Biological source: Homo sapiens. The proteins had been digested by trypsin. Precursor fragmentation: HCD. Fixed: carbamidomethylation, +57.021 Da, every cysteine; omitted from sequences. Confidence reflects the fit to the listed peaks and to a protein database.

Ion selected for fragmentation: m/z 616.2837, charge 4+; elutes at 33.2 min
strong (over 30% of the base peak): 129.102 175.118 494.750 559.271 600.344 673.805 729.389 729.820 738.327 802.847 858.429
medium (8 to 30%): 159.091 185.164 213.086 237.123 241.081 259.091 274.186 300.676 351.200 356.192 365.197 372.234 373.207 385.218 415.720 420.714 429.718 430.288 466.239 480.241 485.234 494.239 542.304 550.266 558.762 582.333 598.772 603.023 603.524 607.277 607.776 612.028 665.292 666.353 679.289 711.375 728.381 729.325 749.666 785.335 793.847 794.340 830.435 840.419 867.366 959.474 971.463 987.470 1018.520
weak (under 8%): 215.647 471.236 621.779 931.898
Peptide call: SKRLDEEEEDNEGGEWERVR (very strong)
PTMs: none; Formula: C100H156N32O41; Calculated monoisotopic mass: 2461.1106 Da; Mass error: -2.0 ppm; Matched intensity: 84%; Bond coverage: 14 of 19; From protein: Eukaryotic translation initiation factor 3 subunit C (EIF3C, Q99613); Protein's organism: Homo sapiens; Observed mass: 2461.106 Da
Fragment matches:
175.12 → y1
274.19 → y2
430.29 → y3
215.65 → y3 2+
373.21 → y5 2+
466.24 → y7 2+
494.75 → y8 2+
559.27 → y9 2+
673.81 → y11 2+
738.33 → y12 2+
802.85 → y13 2+
867.37 → y14 2+
931.90 → y15 2+
749.67 → y18 3+
372.23 → b3
600.34 → b5
300.68 → b5 2+
729.39 → b6
365.20 → b6 2+
858.43 → b7
429.72 → b7 2+
987.47 → b8
494.24 → b8 2+
558.76 → b9 2+
542.30 → y4-NH3
728.38 → y5-NH3
971.46 → y8-NH3
550.27 → y9-H2O 2+
607.78 → y10-NH3 2+
665.29 → y11-NH3 2+
729.33 → y12-H2O 2+
729.82 → y12-NH3 2+
793.85 → y13-H2O 2+
794.34 → y13-NH3 2+
582.33 → b5-H2O
711.38 → b6-H2O
356.19 → b6-H2O 2+
840.42 → b7-H2O
420.71 → b7-H2O 2+
485.23 → b8-H2O 2+
830.44 → a7
959.47 → a8
612.03 → prec-NH3 4+
241.08 → internal-EE-H2O
259.09 → internal-EE
385.22 → internal-RLD
159.09 → Imm-W